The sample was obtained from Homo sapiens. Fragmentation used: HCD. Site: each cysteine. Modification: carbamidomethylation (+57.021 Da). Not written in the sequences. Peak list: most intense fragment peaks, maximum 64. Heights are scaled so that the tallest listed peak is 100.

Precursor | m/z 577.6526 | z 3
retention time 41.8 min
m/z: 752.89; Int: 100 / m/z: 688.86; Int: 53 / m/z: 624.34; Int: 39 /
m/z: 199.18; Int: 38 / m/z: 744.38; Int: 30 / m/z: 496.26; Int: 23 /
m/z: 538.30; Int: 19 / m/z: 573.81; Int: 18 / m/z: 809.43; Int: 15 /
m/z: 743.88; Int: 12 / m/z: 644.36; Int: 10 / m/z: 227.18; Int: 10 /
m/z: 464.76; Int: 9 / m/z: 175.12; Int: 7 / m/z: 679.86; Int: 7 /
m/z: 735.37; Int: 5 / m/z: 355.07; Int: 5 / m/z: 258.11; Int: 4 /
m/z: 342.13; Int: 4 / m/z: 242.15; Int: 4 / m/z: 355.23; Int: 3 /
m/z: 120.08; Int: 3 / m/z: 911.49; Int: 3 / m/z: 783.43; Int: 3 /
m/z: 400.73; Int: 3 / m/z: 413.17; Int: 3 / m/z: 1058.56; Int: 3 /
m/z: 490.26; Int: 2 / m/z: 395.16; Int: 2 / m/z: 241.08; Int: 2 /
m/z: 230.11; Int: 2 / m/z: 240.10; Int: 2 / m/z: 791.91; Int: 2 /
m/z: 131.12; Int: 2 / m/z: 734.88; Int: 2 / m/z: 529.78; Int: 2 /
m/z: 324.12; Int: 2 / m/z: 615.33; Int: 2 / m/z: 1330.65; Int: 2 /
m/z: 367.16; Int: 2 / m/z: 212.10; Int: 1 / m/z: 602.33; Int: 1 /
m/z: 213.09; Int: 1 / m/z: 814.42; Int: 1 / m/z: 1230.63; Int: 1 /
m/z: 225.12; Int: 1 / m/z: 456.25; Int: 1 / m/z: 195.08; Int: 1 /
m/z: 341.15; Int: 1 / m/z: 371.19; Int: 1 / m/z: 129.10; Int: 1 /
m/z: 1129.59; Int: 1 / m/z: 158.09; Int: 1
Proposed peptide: LLQETAFQRPQLMR
Confidence: confident, 99%
Mods: none; Theoretical neutral mass: 1729.9298 Da; From protein: E3 ubiquitin-protein ligase RNF34 (RNF34, Q969K3); Neutral mass: 1729.936 Da
Annotation:
ion	m/z
imm F	120.08
y1-NH3+	158.09
y1+	175.12
a2+	199.18
b2+	227.18
int QE-CO	230.11
int QE-H2O	240.10
int LQ	242.15
int QE	258.11
b3+	355.23
int LQE	371.19
y6++	400.73
y7-NH3++	456.25
y7++	464.76
y8-NH3++	529.78
y8++	538.30
y9++	573.81
y10-H2O++	615.33
y10++	624.34
y5+	644.36
y11-H2O++	679.86
y11++	688.86
y12-H2O++	743.88
y12-NH3++	744.38
y12++	752.89
y6-NH3+	783.43
y13++	809.43
y7-NH3+	911.49
y8-NH3+	1058.56
y9-NH3+	1129.59
y10-NH3+	1230.63